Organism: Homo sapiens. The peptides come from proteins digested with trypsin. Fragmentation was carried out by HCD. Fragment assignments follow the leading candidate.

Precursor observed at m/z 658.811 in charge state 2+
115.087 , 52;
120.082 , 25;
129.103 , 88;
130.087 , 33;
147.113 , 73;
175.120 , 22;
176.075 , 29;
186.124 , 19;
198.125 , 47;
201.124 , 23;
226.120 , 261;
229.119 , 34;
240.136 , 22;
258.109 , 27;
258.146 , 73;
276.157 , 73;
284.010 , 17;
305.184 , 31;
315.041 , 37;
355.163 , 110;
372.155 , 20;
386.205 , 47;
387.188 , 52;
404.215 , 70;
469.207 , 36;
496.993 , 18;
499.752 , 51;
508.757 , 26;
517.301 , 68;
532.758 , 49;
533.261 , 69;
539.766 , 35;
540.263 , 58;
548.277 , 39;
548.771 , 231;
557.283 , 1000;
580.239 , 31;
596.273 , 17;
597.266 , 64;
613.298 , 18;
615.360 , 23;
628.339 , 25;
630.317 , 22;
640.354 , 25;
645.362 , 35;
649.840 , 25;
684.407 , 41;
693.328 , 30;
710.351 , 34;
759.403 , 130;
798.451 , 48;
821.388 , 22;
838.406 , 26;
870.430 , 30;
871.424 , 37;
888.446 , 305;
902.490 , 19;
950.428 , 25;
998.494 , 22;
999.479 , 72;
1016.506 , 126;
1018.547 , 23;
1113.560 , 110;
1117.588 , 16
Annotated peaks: y1 (147.113); y2 (276.157); y3 (404.215); y4 (517.301); y5 (645.362); y6 (759.403); y7 (888.446); y8 (1016.506); y8++ (508.757); y9 (1113.560); y9++ (557.283); y1-H2O (129.103); y1-NH3 (130.087); y2-H2O (258.146); y3-H2O (386.205); y3-NH3 (387.188); y5-NH3 (628.339); y7-H2O (870.430); y7-NH3 (871.424); y8-H2O (998.494); y8-NH3 (999.479); y8-H2O++ (499.752); y9-H2O++ (548.277); y9-NH3++ (548.771); internal-PQ-CO (198.125); internal-PQ (226.120); internal-QE (258.109); internal-PQE (355.163); internal-QEN (372.155); internal-PQEN (469.207); internal-PQENQ (597.266); internal-PQENQL (710.351)
Match: MAPQENQLQEK picked at isotope +1, 0.90
Elemental formula: C54H90N16O20S
Matched intensity: 78%
Backbone bonds with an ion: 9 of 10
From protein: DNA repair protein XRCC4 (XRCC4, Q13426)
Position in protein: 286-296